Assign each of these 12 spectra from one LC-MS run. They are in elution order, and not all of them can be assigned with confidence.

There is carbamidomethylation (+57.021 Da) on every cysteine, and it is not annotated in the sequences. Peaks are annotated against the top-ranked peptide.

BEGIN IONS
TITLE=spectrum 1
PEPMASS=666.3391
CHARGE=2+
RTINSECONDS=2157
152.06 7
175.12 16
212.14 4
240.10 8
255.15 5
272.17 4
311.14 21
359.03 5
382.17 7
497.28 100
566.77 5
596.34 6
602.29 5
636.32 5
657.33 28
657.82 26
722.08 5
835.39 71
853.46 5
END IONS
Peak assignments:
y1 175.12
y2-17 255.15
y2 272.17
y5 497.28
y10(2+) 566.77
y11(2+) 602.29
prec-18(2+) 657.33
prec-17(2+) 657.82
b7 835.39
y8 853.46
Call: KAQELQDGPAPR, carrying a sodium ion in place of a proton (+21.982 Da) at an undetermined site
Confidence in the match: probable
Protein match: Small ribosomal subunit protein uS3 (rpsC, Q5LW56)
Position in protein: 218-229

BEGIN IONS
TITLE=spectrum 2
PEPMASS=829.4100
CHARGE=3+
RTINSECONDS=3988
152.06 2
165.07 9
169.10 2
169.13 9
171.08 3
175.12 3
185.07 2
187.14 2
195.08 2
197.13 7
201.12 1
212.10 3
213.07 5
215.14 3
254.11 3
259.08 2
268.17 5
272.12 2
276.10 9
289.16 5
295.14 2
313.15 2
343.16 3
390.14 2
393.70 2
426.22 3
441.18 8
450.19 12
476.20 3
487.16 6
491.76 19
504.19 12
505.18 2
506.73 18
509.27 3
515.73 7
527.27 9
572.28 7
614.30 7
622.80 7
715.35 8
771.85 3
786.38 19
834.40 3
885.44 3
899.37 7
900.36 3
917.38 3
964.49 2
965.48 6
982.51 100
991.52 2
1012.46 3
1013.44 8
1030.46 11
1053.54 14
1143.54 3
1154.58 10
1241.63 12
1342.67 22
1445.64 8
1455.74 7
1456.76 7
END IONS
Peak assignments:
internal-AP 169.10
internal-PV-28 169.13
y1 175.12
internal-TL-28 187.14
internal-PV 197.13
b2-64 212.10
internal-TL 215.14
b2-17 259.08
internal-APV 268.17
b2 276.10
y3 289.16
internal-PNT-18 295.14
internal-PNT 313.15
b3 390.14
y8(2+) 393.70
y4 426.22
a4 476.20
b4-17 487.16
y10(2+) 491.76
b4 504.19
y5-18 509.27
y5 527.27
y6 614.30
y7 715.35
y8 786.38
y9 885.44
b8-18 899.37
b8-17 900.36
b8 917.38
y10-18 964.49
y10-17 965.48
y10 982.51
y20(2+) 991.52
b9-18 1012.46
b9-17 1013.44
b9 1030.46
y11 1053.54
b10 1143.54
y12 1154.58
y13 1241.63
y14 1342.67
y15 1455.74
Call: M[+15.9949]QNNPNTTLITSTAPVATSTHGGR with an M+1 precursor
Confidence in the match: confident
Intensity explained: 76%
Backbone bonds with an ion: 18 of 23
Protein match: Pyruvate, phosphate dikinase (ppdK, Q5LTQ4)
Position in protein: 1-24

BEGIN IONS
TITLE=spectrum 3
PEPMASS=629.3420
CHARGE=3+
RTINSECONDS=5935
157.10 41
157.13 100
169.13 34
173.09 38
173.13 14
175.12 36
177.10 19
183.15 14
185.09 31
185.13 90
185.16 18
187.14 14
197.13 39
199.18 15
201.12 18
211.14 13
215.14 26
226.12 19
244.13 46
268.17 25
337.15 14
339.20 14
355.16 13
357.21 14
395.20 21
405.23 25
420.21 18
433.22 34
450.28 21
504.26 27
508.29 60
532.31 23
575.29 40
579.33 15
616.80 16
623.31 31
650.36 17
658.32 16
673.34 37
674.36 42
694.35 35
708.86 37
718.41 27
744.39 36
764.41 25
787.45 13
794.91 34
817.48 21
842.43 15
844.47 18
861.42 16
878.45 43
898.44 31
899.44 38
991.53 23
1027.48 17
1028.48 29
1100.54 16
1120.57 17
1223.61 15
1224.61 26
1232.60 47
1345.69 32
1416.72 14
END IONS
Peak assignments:
a2 157.13
b2 185.13
internal-TAA-18 226.12
internal-TAA 244.13
internal-LN[-17.0265]GS 355.16
internal-LTAA 357.21
internal-EFR 433.22
y3 450.28
internal-AEFR 504.26
y4 579.33
y11(2+) 616.80
y5 650.36
y12(2+) 673.34
y13(2+) 708.86
y14(2+) 744.39
y6 764.41
y15(2+) 794.91
y7-17 861.42
y7 878.45
y8 991.53
y11 1232.60
y12 1345.69
y13 1416.72
Call: ALLTAALN[-17.0265]GSLNNAEFRK
Confidence in the match: likely

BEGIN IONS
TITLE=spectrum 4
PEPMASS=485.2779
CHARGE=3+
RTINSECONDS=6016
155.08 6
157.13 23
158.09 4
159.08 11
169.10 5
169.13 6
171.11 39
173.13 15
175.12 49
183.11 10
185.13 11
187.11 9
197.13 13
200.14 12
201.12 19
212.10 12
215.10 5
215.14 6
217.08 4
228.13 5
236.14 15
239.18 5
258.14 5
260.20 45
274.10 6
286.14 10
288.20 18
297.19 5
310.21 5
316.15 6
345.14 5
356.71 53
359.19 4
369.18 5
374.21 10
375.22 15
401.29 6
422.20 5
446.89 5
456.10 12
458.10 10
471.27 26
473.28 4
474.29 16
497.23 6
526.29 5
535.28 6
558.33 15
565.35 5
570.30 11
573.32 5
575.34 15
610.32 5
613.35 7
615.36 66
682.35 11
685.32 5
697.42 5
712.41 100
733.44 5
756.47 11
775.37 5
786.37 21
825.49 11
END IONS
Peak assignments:
y1-17 158.09
b2 171.11
y1 175.12
internal-PGG 212.10
internal-GGL 228.13
internal-TDG 274.10
internal-DGI 286.14
internal-ATDG 345.14
y7(2+) 356.71
b6-18 497.23
y5 558.33
b7-18 610.32
y6 615.36
y7 712.41
y8 825.49
Call: GLATDGILPGGLNVR with an M+1 precursor
Confidence in the match: probable
Intensity explained: 44%
Backbone bonds with an ion: 6 of 14
Protein match: L-serine dehydratase (sdaA, Q5LTT9)
Position in protein: 225-239

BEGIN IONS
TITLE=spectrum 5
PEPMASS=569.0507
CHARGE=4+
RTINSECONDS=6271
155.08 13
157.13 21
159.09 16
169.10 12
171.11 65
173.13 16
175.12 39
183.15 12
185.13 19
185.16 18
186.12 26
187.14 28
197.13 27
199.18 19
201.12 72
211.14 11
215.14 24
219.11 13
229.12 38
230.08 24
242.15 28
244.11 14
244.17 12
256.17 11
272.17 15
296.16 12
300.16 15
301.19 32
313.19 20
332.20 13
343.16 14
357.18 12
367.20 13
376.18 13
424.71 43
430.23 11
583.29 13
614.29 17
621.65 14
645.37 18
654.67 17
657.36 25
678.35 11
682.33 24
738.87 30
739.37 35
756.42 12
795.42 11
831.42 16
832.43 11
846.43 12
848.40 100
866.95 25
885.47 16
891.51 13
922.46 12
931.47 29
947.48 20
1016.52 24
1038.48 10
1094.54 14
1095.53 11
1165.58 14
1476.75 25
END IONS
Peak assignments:
b3 242.15
y2 244.17
internal-AVE 300.16
y3 301.19
b4 313.19
internal-EVN 343.16
internal-NLE 357.18
y4 430.23
y6 657.36
y13(2+) 738.87
y7 756.42
y16(2+) 866.95
y8 885.47
y17-18(2+) 922.46
y17(2+) 931.47
y13 1476.75
Call: AAVAVEAGKPLEVMEVNLEGPK plus a sodium ion in place of a proton (+21.982 Da), site not determined
Confidence in the match: probable

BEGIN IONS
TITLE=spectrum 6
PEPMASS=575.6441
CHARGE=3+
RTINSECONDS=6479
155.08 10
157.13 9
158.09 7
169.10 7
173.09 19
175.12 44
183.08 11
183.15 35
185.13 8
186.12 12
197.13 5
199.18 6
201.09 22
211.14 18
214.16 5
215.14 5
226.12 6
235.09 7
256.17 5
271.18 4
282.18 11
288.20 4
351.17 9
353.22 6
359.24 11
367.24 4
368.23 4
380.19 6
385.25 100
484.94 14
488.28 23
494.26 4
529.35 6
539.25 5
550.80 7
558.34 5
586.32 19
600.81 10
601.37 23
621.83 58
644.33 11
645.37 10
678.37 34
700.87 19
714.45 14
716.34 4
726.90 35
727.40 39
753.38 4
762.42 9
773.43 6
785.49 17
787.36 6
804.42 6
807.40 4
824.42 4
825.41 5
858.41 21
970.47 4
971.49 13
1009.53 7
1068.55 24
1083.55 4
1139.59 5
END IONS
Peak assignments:
internal-LA-28 157.13
y1-17 158.09
internal-AP 169.10
a2 173.09
y1 175.12
b2-18 183.08
internal-PL-28 183.15
internal-LA 185.13
b2 201.09
internal-PL 211.14
internal-LAA 256.17
y2-17 271.18
internal-APL 282.18
y2 288.20
b4-18 351.17
internal-AAPL 353.22
y3-18 367.24
y3-17 368.23
y3 385.25
y13(3+) 484.94
y8(2+) 494.26
y9(2+) 550.80
y10(2+) 586.32
y11(2+) 621.83
y12(2+) 678.37
y13(2+) 726.90
y13(2+) 13C 727.40
y14(2+) 762.42
y8-17 970.47
b11 1068.55
Call: EAAPLAALMAERDPLR with an M+1 precursor
Confidence in the match: confident
Intensity explained: 66%
Backbone bonds with an ion: 11 of 15
Protein match: ATP-dependent helicase HrpB (hrpB, Q5LUT1)
Position in protein: 433-448

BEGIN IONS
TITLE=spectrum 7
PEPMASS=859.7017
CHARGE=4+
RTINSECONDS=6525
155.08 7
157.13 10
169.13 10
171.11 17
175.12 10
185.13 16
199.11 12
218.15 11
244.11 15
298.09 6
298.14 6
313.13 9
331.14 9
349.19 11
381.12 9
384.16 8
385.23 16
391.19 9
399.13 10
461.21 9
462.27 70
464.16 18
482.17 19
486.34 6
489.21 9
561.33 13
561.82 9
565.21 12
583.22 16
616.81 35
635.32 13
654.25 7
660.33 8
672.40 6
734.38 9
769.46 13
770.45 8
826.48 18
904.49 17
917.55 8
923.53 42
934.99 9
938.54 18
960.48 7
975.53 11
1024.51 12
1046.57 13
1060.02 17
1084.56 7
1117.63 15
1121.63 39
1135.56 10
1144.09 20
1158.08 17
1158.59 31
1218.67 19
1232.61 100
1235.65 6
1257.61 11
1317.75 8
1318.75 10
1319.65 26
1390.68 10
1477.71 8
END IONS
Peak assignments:
a2 157.13
y1 175.12
b2 185.13
internal-APE 298.14
y7(2+) 385.23
y9(2+) 462.27
y4 486.34
y6 672.40
y7 769.46
y8 826.48
y9 923.53
y18(2+) 934.99
b10 938.54
b20(2+) 1024.51
b21(2+) 1060.02
y32(3+) 1084.56
y11 1121.63
b23(2+) 1158.08
b23(2+) 13C 1158.59
y13 1317.75
y13 13C 1318.75
Call: IALASRPTGAPEAANFSLEEAPVPTPGPGEVLVR plus a sodium ion in place of a proton (+21.982 Da), site not determined
Confidence in the match: possible

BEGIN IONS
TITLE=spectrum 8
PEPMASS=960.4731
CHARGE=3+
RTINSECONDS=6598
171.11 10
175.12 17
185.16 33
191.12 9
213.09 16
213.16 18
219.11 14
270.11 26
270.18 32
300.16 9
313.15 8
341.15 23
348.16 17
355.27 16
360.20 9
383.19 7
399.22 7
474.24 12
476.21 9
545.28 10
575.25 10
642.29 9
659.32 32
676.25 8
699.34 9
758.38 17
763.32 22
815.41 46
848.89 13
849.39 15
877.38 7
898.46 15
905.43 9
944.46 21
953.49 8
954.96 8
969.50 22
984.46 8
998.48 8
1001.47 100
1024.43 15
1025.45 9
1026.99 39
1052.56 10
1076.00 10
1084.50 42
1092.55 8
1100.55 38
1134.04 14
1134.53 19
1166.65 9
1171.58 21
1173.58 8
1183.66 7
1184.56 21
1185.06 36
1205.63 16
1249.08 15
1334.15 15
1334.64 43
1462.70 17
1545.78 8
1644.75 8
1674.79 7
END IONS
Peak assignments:
internal-GL 171.11
y1 175.12
a2 185.16
b2 213.16
b3 270.18
internal-GLE 300.16
y3 360.20
internal-VGLE 399.22
y4 474.24
y5 545.28
y6-17 642.29
y6 659.32
y7 758.38
y8 815.41
y17(2+) 848.89
y18(2+) 905.43
y9 944.46
b10-18 953.49
y19(2+) 954.96
y10-17 984.46
y20(2+) 998.48
y10 1001.47
y21(2+) 1026.99
b11-18 1052.56
y22-17(2+) 1076.00
y22(2+) 1084.50
y11 1100.55
y23(2+) 1134.04
y12 1171.58
b12 1183.66
y24(2+) 1184.56
y24(2+) 13C 1185.06
y25(2+) 1249.08
y27(2+) 1334.15
y13 1334.64
y15 1462.70
b16 1545.78
Call: LVGLETVDGSVLPDGAYAVGEGVNANGQR and a sodium ion in place of a proton (+21.982 Da), position not fixed by the fragments
Confidence in the match: probable
Protein match: Sarcosine oxidase, alpha subunit family (SPO2345, Q5LQY7)
Position in protein: 918-946

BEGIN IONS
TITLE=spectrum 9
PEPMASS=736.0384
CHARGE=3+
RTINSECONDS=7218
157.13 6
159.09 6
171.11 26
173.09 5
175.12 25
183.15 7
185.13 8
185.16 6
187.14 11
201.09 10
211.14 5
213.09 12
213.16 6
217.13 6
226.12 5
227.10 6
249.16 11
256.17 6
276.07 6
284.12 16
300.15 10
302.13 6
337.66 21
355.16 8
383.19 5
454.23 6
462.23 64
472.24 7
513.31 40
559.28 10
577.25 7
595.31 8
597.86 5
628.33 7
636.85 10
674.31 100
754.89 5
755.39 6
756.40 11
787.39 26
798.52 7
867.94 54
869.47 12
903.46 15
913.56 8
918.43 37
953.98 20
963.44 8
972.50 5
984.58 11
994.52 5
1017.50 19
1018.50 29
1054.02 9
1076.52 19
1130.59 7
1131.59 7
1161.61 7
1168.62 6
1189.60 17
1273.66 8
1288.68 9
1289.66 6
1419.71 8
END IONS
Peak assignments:
b2 171.11
internal-TA 173.09
y1 175.12
internal-LP-28 183.15
internal-VL-28 185.16
internal-AE 201.09
internal-LP 211.14
internal-PD 213.09
internal-VL 213.16
internal-AET-18 284.12
b3 300.15
internal-AET 302.13
y6(2+) 337.66
b4-18 383.19
b5-18 454.23
y4 462.23
b5 472.24
y5 577.25
y6 674.31
y7 787.39
y16(2+) 867.94
y17(2+) 903.46
y8 918.43
y18(2+) 953.98
b10 963.44
y9 1017.50
y19(2+) 1018.50
y20(2+) 1054.02
b11 1076.52
y10 1130.59
y10 13C 1131.59
a12 1161.61
b12 1189.60
b13 1288.68
b14 1419.71
Call: VAETAPEGSVLLVMLPDTGER with a sodium ion in place of a proton (+21.982 Da) (unlocalised)
Confidence in the match: probable
Protein match: Cysteine synthase B (cysK, Q5LR83)
Position in protein: 304-324

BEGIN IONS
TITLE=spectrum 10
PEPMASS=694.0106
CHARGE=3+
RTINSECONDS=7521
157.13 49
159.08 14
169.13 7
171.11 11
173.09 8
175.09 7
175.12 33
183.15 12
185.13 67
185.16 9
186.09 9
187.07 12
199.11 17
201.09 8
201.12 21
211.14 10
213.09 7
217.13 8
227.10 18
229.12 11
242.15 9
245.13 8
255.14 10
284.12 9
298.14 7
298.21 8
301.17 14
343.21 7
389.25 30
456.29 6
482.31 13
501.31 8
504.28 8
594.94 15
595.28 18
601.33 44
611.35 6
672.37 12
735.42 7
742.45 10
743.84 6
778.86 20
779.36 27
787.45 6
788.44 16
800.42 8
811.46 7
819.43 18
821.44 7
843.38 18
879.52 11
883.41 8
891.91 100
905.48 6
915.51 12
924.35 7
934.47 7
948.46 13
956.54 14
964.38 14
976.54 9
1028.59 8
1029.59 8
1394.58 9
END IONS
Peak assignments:
a2 157.13
internal-GL 171.11
internal-AT 173.09
y1 175.12
internal-LP-28 183.15
b2 185.13
internal-PE-28 199.11
internal-EA 201.09
internal-DL-28 201.12
internal-LP 211.14
internal-PD 213.09
internal-PE 227.10
internal-DL 229.12
internal-APD 284.12
internal-PEA 298.14
b3 298.21
y5(2+) 301.17
y3 389.25
y4 504.28
y16(3+) 594.94
y16(3+) 13C 595.28
y5 601.33
y6 672.37
y14(2+) 778.86
y14(2+) 13C 779.36
y7 819.43
y15(2+) 843.38
y16(2+) 891.91
y8 934.47
y17(2+) 948.46
Call: ALLPEATEGLEDFAPDLTR and a sodium ion in place of a proton (+21.982 Da), position not fixed by the fragments
Confidence in the match: probable
Protein match: Hydrolase, alpha/beta fold family (SPO1258, Q5LU02)
Position in protein: 248-266

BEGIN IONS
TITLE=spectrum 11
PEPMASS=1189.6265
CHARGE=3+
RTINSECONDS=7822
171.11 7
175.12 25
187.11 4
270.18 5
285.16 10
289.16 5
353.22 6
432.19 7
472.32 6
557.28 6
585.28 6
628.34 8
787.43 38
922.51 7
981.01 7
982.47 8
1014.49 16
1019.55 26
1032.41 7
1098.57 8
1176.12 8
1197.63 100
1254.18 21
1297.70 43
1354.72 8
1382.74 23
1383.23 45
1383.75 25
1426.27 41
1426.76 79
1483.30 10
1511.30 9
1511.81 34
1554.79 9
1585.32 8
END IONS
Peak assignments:
b2 171.11
y1 175.12
b3 285.16
internal-GNLM[+15.9949] 432.19
y4 472.32
b6-17 585.28
y7 787.43
y9-17 982.47
y19(2+) 1019.55
y21(2+) 1098.57
y23(2+) 1197.63
y24(2+) 1254.18
y25(2+) 1297.70
y27(2+) 1382.74
y27(2+) 13C 1383.23
y28(2+) 1426.27
y28(2+) 13C 1426.76
y30(2+) 1511.30
y30(2+) 13C 1511.81
Call: IGNLM[+15.9949]GLSGLSLPTGTPACGLTLLGRPDGEEALLR with an M+1 precursor
Confidence in the match: probable
Intensity explained: 79%
Backbone bonds with an ion: 13 of 34
Protein match: Amidase family protein (SPO3418, Q5LMZ4)
Position in protein: 398-432

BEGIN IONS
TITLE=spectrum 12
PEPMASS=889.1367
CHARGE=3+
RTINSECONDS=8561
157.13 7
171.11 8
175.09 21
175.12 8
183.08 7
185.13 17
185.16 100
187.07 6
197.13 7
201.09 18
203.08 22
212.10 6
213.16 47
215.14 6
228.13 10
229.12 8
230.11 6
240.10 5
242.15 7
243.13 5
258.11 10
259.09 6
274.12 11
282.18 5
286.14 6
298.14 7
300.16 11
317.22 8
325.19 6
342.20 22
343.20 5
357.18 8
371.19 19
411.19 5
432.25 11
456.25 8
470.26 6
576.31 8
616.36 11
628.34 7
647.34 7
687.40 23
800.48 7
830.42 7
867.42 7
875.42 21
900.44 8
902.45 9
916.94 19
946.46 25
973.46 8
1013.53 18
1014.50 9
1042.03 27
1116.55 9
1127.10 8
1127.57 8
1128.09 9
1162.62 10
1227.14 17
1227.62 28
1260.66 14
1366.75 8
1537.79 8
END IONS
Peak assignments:
a2 185.16
b2 213.16
internal-GIG 228.13
internal-EAG-18 240.10
internal-AGI 242.15
internal-EAG 258.11
internal-DAV 286.14
internal-VEA 300.16
y3 317.22
b3 342.20
internal-VEAG 357.18
internal-EQI 371.19
y4 432.25
b5 470.26
y6 616.36
y7 687.40
y8 800.48
y20(2+) 1013.53
y21(2+) 1042.03
y23(2+) 1127.10
y24(2+) 1162.62
y25(2+) 1227.14
b15-18 1366.75
Call: LVEAGIGSFAALAALSDEQIAAIDAVK with a sodium ion in place of a proton (+21.982 Da); the site is not settled
Confidence in the match: possible

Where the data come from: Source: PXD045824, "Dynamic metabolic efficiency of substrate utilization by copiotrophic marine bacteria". The study's record names Alteromonas macleodii and Ruegeria pomeroyi DSS-3. The sample: strain: DSS-3; material: cells; medium: acetate. Digest: trypsin. Source instrument: Orbitrap Fusion.